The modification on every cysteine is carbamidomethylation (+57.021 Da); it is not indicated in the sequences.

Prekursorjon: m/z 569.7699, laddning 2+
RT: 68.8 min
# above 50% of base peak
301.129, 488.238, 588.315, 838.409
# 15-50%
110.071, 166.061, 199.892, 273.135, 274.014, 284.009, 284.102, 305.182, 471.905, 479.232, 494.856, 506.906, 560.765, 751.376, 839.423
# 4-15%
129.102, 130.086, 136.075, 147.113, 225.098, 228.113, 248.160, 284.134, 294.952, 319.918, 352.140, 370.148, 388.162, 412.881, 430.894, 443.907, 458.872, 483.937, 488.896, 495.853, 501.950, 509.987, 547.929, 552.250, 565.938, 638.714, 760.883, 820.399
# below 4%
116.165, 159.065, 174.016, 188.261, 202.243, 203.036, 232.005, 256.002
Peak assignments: 110.071 (imm. H), 129.102 (y1-H2O), 130.086 (y1-NH3), 136.075 (imm. Y), 147.113 (y1), 225.098 (int. HS), 248.160 (y2), 273.135 (a2), 301.129 (b2), 305.182 (y3), 370.148 (b3-H2O), 388.162 (b3), 479.232 (y8-H2O++), 488.238 (y8++), 560.765 (p-H2O++), 588.315 (y5), 751.376 (y6), 820.399 (y7-H2O), 838.409 (y7)
Peptide candidates:
1. YHSYPWGTK (secure)
Modifications: none
Precursor mass error: +0.8 ppm
Share of listed intensity explained: 57%
Protein match: Serine/threonine-protein kinase Nek10 (NEK10, Q6ZWH5)
Organism: Homo sapiens

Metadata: The biological material was derived from Homo sapiens. Digestion enzyme: trypsin. The experiment used HCD for fragmentation.